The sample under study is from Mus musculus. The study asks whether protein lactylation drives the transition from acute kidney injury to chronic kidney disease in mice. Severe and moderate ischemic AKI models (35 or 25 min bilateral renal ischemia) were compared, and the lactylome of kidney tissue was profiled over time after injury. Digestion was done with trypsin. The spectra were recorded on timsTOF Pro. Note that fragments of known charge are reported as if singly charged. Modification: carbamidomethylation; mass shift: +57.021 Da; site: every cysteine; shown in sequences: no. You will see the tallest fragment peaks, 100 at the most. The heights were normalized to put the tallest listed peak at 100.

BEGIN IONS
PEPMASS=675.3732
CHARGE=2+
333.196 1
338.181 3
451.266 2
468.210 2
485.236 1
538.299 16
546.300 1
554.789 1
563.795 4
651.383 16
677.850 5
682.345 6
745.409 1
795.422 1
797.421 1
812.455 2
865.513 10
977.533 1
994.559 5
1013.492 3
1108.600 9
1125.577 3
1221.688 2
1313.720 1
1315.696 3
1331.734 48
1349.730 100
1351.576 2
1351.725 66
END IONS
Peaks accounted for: 338.181 y(2) | 451.266 y(3) | 538.299 y(4) | 651.383 y(5) | 865.513 y(6) | 994.559 y(7) | 1108.600 y(8) | 1221.688 y(9) | 485.236 b(4) | 812.455 b(6) | 977.533 y(7)-17 | 468.210 b(4)-17 | 682.345 b(5)-17 | 795.422 b(6)-17
Possible identities:
  QLNEK[hydroxyisobutyryl]ISLYR, 0.90
Modified residues: hydroxyisobutyrylation on K5
Chemical formula: C60H100N16O19
Monoisotopic mass: 1348.7351 Da
Precursor error: -2.4 ppm
Bond coverage: 8 of 9
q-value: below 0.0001
Protein match: ADP-ribose glycohydrolase MACROD1 (Macrod1, Q922B1)
Residues whose order the peaks leave open: Y9-R10